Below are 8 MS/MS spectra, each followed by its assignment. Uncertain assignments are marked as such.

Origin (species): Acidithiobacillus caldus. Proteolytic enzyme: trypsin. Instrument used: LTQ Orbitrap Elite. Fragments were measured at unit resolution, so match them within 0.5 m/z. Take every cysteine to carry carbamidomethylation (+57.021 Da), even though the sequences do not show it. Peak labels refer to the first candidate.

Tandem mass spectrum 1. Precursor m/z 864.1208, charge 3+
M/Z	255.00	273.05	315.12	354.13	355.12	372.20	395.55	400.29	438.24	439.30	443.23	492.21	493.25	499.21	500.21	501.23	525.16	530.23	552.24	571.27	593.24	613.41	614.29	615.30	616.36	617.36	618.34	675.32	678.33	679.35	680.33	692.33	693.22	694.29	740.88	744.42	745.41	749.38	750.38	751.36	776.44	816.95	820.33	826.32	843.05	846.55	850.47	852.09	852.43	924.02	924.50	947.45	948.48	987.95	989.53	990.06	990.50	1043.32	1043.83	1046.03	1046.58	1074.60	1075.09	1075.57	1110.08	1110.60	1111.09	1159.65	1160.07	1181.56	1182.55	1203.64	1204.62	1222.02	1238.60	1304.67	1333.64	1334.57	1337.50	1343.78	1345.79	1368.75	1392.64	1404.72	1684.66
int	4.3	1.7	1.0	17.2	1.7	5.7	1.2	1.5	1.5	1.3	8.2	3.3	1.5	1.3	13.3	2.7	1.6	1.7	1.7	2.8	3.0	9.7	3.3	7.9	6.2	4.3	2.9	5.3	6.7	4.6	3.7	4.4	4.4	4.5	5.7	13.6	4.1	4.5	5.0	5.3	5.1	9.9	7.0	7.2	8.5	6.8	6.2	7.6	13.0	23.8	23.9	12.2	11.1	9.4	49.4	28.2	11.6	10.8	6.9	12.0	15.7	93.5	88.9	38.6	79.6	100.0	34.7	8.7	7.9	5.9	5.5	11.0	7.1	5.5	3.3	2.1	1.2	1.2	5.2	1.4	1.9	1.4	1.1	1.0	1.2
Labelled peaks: 816.95 (y14^2); 989.53 (y17^2 +MIT); 1046.03 (y18^2 +L); 1074.60 (y19^2 +G); 1110.08 (y20^2 +A); 1159.65 (y21^2 +V); 1238.60 (y23^2 +AS); 826.32 (y23^3); 372.20 (b4); 443.23 (b5 +A); 500.21 (b6 +G); 613.41 (b7 +L); 354.13 (b4-H2O); 744.42 (y6 or b8); 924.02 (y16^2 or b18^2); 355.12 (b4-H2O isotope); 614.29 (b7 isotope)
Interpretation: [Carbamyl]-AASVAGLMITTEAMITELPKKEDK
Posterior probability: 0.40
Also possible: something else 0.60
Neutral mass: 2589.341 Da

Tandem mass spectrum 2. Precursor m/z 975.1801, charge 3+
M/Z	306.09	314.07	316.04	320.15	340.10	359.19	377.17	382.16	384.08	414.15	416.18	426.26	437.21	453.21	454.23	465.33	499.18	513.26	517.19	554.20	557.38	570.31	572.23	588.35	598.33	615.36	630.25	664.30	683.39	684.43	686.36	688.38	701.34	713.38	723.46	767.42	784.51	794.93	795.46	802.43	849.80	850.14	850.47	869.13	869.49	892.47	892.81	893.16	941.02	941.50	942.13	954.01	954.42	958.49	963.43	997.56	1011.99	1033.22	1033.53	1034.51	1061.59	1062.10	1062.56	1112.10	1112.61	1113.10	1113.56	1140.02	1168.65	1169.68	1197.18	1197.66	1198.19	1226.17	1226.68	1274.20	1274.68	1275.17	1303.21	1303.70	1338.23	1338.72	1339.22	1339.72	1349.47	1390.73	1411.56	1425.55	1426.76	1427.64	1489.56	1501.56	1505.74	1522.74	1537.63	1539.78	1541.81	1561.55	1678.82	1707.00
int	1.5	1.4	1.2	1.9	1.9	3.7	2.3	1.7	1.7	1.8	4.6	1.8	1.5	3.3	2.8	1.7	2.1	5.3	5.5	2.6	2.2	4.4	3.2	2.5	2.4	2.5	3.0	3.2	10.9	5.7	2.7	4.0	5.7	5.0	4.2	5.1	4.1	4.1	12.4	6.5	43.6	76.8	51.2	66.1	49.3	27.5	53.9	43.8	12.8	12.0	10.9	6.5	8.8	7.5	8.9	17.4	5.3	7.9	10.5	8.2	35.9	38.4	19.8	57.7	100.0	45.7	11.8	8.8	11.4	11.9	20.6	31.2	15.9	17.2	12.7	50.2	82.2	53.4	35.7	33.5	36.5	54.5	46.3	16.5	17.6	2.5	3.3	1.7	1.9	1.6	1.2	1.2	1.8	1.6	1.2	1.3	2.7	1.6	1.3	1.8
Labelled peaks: 416.18 (y4); 517.19 (y5 +T); 630.25 (y6 +L); 713.38 (y13^2); 941.02 (y17^2); 997.56 (y18^2 +L); 1033.53 (y19^2 +A); 1061.59 (y20^2 +G); 1112.10 (y21^2 +T); 1168.65 (y22^2 +L); 1197.18 (y23^2 +G); 1274.20 (y25^2 +PG); 850.14 (y25^3); 869.13 (y26^3 +G); 1338.23 (y27^2 +A); 892.81 (y27^3); 377.17 (b4); 588.35 (b7 +PGG); 701.34 (b8 +L); 802.43 (b9 +T); 499.18 (y5-H2O); 359.19 (b4-H2O); 513.26 (b6-H2O); 570.31 (b7-H2O); 784.51 (b9-H2O); 683.39 (b8-H2O or b15-H2O^2)
Interpretation: TFAGPGGLTGALVQIDGHPN[Deamidated]ILYLTPDGK
Posterior probability: 0.45
Also possible: TFAGPGGLTGALVQ[Deamidated]IDGHPNILYLTPDGK 0.45
Protein's organism: Acidithiobacillus caldus
Neutral mass: 2922.518 Da

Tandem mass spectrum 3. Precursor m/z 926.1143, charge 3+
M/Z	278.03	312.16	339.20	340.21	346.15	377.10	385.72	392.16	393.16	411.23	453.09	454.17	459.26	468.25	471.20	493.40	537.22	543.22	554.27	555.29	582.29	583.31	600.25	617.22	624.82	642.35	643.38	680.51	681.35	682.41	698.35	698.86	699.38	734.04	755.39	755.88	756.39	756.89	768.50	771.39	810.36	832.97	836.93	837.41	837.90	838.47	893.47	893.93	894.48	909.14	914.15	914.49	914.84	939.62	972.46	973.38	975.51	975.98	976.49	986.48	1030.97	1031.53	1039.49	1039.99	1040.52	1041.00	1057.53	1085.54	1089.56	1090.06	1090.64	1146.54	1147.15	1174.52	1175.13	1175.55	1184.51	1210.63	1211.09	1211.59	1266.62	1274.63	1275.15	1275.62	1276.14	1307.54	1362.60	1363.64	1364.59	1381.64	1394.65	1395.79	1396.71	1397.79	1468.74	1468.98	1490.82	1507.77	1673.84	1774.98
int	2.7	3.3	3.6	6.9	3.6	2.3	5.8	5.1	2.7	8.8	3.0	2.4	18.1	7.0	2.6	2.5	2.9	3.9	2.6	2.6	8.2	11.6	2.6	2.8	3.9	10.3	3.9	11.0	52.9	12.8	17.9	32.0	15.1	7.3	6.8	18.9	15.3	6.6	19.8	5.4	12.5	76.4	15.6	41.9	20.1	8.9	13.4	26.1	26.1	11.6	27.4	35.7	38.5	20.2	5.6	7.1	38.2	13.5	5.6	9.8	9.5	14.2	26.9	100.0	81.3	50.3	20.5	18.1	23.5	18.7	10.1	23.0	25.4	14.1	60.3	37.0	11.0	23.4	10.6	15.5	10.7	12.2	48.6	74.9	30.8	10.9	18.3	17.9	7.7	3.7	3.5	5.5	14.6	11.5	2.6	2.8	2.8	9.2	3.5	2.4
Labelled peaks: 278.03 (y2 +MK); 392.16 (y3 +N); 642.35 (y5 +HI); 771.39 (y6 +Q[Deamidated]); 986.48 (y8 +TN); 1057.53 (y9 +A); 1396.71 (y12 +PEL); 698.86 (y12^2); 755.88 (y13^2 +N); 1673.84 (y14 +Y); 837.41 (y14^2); 893.93 (y15^2 +L); 975.51 (y16^2 +Y); 1039.99 (y17^2 +E); 1089.56 (y18^2 +V); 1146.54 (y19^2 +N); 1175.13 (y20^2 +G); 1210.63 (y21^2 +A); 1275.15 (y22^2 +E); 698.35 (b7); 1266.62 (b11); 1039.49 (y9-H2O); 1030.97 (y17-H2O^2); 339.20 (b3-H2O); 340.21 (b3-NH3); 411.23 (b4-NH3); 468.25 (b5-NH3); 582.29 (b6-NH3); 681.35 (b7-NH3); 810.36 (b8-NH3); 972.46 (b9-H2O); 973.38 (b9-NH3); 1085.54 (b10-H2O); 1362.60 (b12-H2O); 643.38 (y5 isotope); 682.41 (b7-NH3 isotope); 1363.64 (b12-H2O isotope); 1397.79 (y12 isotope)
Interpretation: QVEAGNVEYLYNPELATNQ[Deamidated]HINMK
Posterior probability: 0.45
Also possible: QVEAGNVEYLYNPELATNQHIN[Deamidated]MK 0.25; QVEAGNVEYLYNPELATN[Deamidated]QHINMK 0.25
Neutral mass: 2775.321 Da

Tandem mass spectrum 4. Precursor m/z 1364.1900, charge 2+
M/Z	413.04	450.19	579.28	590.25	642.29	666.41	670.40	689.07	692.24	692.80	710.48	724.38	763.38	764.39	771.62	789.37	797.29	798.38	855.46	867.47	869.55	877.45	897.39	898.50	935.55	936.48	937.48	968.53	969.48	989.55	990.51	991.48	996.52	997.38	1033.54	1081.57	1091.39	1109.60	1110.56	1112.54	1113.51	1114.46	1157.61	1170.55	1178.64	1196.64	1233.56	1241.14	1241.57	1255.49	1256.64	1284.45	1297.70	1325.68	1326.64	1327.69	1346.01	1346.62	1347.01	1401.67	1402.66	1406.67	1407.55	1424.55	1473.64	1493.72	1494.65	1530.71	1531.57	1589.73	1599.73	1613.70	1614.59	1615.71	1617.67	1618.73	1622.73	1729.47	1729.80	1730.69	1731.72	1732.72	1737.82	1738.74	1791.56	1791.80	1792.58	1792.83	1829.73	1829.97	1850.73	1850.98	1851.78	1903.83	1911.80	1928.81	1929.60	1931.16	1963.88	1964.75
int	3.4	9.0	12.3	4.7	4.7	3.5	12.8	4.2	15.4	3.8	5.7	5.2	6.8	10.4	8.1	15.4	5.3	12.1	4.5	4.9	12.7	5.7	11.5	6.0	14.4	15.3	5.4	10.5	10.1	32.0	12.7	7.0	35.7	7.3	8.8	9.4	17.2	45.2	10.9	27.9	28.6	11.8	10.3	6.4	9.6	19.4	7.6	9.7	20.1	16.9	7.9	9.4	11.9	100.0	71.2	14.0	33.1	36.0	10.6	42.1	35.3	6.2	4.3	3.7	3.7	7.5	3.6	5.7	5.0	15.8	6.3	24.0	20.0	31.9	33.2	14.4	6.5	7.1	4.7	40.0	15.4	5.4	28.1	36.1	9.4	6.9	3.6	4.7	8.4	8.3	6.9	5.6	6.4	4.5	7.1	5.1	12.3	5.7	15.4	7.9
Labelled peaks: 450.19 (y4); 579.28 (y5 +E); 692.24 (y6 +L); 763.38 (y7 +A); 989.55 (y9 +LL); 1233.56 (y11 +ED); 1401.67 (y13 +PA); 1530.71 (y14 +E); 1617.67 (y15 +S); 1730.69 (y16 +L); 1829.97 (y17 +V); 670.40 (b6); 798.38 (b7 +Q); 897.39 (b8 +V); 996.52 (b9 +V); 1109.60 (b10 +L); 1196.64 (b11 +S); 1325.68 (b12 +E); 1493.72 (b14 +PA); 1622.73 (b15 +E); 1737.82 (b16 +D); 1850.98 (b17 +L); 1963.88 (b18 +L); 1599.73 (y15-H2O); 1178.64 (b11-H2O); 642.29 (a6); 968.53 (a9); 1081.57 (a10); 1297.70 (a12); 869.55 (a8 or b16^2); 898.50 (b8 isotope); 990.51 (y9 isotope); 997.38 (b9 isotope); 1110.56 (b10 isotope); 1326.64 (b12 isotope); 1402.66 (y13 isotope); 1494.65 (b14 isotope); 1531.57 (y14 isotope); 1618.73 (y15 isotope); 1731.72 (y16 isotope); 1738.74 (b16 isotope); 1851.78 (b17 isotope); 1964.75 (b18 isotope)
Interpretation: AIAREEQVVLSEPAEDLLALEGMDK isolated at M+1
Posterior probability: 0.85
Also possible: something else 0.15
Protein's organism: Acidithiobacillus caldus
Neutral mass: 2726.365 Da (M+1 peak)
Order not shown by the fragments: A1-E6, P13-A14, G22-K25

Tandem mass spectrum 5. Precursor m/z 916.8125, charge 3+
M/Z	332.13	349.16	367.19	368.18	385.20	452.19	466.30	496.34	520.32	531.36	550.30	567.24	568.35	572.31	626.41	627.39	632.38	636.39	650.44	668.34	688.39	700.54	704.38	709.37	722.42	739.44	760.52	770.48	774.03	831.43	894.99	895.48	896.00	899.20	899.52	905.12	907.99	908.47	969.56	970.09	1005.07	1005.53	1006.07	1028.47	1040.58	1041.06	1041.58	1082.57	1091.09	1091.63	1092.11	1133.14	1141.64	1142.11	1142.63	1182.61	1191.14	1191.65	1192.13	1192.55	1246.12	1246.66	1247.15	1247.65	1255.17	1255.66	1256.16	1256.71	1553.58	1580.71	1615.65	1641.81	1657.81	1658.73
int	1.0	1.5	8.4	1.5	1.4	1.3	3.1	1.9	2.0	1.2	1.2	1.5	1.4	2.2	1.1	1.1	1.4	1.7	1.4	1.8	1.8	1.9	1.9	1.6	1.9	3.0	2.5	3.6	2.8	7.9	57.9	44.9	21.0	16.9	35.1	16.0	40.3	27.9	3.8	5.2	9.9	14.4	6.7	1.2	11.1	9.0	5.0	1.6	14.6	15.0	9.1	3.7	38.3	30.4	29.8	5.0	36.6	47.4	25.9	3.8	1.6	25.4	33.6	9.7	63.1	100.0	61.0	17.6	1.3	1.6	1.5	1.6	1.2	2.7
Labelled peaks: 969.56 (y16^2); 1005.07 (y17^2 +A); 1040.58 (y18^2 +A); 1091.09 (y19^2 +T); 1191.14 (y21^2 +VT); 1255.17 (y22^2 +Q); 367.19 (b3 +THQ); 466.30 (b4 +V); 739.44 (b7 +TTA); 894.99 (y15-H2O^2); 1141.64 (b11 or y20^2); 368.18 (b3 isotope)
Interpretation: THQVTTAAMSINACRVENHLKPLR isolated at M+1
Posterior probability: 0.75
Also possible: THQVTTAAMSIN[Deamidated]ACRVENHLKPLR 0.20
Neutral mass: 2747.416 Da (M+1 peak)

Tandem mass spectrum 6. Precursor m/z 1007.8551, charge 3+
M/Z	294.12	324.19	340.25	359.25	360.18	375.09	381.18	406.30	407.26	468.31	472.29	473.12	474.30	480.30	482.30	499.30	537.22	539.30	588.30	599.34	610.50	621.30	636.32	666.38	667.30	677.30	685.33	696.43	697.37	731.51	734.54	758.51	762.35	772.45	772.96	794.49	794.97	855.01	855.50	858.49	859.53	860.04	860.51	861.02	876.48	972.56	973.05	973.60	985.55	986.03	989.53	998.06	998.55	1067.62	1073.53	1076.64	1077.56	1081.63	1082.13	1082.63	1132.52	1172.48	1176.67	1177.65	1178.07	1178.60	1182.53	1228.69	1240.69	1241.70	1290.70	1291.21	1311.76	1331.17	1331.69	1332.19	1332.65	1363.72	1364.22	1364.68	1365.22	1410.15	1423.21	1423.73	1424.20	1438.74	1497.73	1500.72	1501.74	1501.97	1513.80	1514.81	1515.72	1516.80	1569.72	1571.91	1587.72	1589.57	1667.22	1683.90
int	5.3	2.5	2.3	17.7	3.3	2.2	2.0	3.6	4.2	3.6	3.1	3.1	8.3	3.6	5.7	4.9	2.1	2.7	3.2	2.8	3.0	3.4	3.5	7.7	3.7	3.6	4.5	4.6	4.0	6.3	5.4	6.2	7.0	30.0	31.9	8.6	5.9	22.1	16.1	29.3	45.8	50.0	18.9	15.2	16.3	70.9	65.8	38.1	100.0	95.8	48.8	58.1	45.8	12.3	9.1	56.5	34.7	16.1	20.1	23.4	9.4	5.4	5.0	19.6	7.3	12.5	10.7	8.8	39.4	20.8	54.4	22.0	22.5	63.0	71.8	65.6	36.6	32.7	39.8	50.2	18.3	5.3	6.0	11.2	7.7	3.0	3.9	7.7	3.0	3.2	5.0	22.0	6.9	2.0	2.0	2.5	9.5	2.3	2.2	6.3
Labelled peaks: 359.25 (y3 +LAR); 474.30 (y4 +D); 858.49 (y8); 1240.69 (y12); 1311.76 (y13 +A); 734.54 (y14^2 +R); 859.53 (y16^2 +SY); 972.56 (y18^2 +PE); 1177.65 (y22^2); 1363.72 (y25^2 +FPQ); 294.12 (b2 +HR); 666.38 (b5 +FPQ); 876.48 (b7 +PL); 1076.64 (b9 +AE); 855.01 (b14^2); 989.53 (b17^2 +APT); 1081.63 (b19^2 +AI); 1331.17 (b24^2); 1423.21 (b26^2 +LA); 360.18 (y3 isotope); 667.30 (b5 isotope); 1077.56 (b9 isotope)
Interpretation: HRFPQPLAEPESYRAPTAIPASEDLAR isolated at M+2
Posterior probability: 0.99
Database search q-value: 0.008
Neutral mass: 3020.543 Da (M+2 peak)
Order not shown by the fragments: H1-R2, F3-Q5, P6-L7, A8-E9, P10-E11, S12-Y13, P16-T17, A18-I19, P20-E23, L25-A26

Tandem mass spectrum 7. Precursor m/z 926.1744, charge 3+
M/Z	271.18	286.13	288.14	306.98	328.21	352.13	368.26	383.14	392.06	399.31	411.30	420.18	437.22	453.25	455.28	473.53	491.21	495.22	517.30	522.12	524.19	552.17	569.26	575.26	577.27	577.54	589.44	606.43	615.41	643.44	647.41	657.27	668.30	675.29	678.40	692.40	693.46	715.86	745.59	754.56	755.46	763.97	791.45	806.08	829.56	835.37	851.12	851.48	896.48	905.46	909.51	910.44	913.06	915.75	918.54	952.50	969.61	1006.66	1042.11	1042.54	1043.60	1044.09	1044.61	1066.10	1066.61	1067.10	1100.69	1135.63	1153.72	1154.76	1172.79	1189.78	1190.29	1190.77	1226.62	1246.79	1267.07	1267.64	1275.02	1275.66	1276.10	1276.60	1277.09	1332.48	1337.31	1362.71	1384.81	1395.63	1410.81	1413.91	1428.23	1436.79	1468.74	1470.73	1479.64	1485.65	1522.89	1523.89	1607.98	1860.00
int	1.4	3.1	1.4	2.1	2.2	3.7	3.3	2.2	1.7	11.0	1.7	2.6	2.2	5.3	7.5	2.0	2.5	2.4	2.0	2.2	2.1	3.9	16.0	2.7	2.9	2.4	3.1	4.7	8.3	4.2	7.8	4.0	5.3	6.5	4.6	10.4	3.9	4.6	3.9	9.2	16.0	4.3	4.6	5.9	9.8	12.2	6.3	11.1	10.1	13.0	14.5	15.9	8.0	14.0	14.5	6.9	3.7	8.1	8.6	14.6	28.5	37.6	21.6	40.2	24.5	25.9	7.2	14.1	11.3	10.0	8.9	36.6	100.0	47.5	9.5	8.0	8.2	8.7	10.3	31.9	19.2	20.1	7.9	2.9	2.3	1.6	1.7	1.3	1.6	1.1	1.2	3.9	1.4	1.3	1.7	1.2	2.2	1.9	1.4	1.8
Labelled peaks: 643.44 (y6); 829.56 (y8 +GE); 1153.72 (y12); 1042.54 (y21^2); 1189.78 (y24^2 +PVV); 286.13 (b2 +[Carbamyl]-EL); 399.31 (b3 +L); 896.48 (b8); 1522.89 (b14); 910.44 (b17^2 +TPV); 569.26 (y5-NH3); 755.46 (y7-NH3); 1135.63 (y12-H2O); 1436.79 (y15-H2O); 791.45 (b7-H2O); 754.56 (y16-H2O^2 or y7-H2O); 1154.76 (y12 isotope); 1523.89 (b14 isotope)
Interpretation: [Carbamyl]-ELLPVVDSLELALSTPVAGGEGVAQLR
Posterior probability: 0.40
Also possible: something else 0.60
Neutral mass: 2775.501 Da

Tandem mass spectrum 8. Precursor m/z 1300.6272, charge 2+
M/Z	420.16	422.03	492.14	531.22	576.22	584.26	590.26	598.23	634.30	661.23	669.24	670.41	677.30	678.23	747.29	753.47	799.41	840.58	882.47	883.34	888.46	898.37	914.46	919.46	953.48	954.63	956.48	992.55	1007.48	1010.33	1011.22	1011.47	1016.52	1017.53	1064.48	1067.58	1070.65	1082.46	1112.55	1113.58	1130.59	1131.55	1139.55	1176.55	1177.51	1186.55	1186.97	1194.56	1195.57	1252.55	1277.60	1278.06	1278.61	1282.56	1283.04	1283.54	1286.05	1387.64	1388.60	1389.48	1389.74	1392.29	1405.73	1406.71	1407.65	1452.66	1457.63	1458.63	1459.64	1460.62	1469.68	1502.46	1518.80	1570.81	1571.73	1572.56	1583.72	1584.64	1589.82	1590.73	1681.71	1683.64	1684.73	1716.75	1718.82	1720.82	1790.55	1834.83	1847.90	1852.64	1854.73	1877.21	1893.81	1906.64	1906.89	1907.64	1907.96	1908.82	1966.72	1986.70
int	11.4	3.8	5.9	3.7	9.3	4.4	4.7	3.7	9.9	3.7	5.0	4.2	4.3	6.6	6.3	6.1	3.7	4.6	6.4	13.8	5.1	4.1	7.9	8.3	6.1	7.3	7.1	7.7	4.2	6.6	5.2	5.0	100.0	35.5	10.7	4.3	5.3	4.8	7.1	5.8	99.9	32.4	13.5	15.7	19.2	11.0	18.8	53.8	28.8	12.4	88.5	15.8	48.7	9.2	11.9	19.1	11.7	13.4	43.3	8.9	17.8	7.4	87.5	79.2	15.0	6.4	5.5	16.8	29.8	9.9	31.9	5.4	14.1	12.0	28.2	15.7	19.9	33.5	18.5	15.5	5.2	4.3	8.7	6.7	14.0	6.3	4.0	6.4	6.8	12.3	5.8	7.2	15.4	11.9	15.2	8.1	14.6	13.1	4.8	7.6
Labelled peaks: 420.16 (y4); 634.30 (y6 +TL); 747.29 (y7 +L); 919.46 (y9 +GD); 1016.52 (y10 +P); 1130.59 (y11 +N); 1277.60 (y12 +F); 1405.73 (y13 +Q); 1518.80 (y14 +I); 1589.82 (y15 +A); 1718.82 (y16 +E); 1847.90 (y17 +Q[Deamidated]); 590.26 (b5); 753.47 (b6 +Y); 882.47 (b7 +Q[Deamidated]); 1011.47 (b8 +E); 1082.46 (b9 +A); 1195.57 (b10 +I); 1584.64 (b13 +QFN); 1681.71 (b14 +P); 1112.55 (y11-H2O); 1387.64 (y13-H2O); 1571.73 (y15-H2O); 1064.48 (b9-H2O); 1177.51 (b10-H2O); 1452.66 (b12-H2O); 1720.82 (b15-H2O); 1017.53 (y10 isotope); 1131.55 (y11 isotope); 1406.71 (y13 isotope); 1572.56 (y15-H2O isotope); 1590.73 (y15 isotope)
Interpretation: GLYQQYQ[Deamidated]EAIQFNPGDLTLSEGK
Posterior probability: 0.95
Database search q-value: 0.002
Neutral mass: 2599.240 Da
Order not shown by the fragments: G1-Q5, G15-D16, T18-L19, S20-K23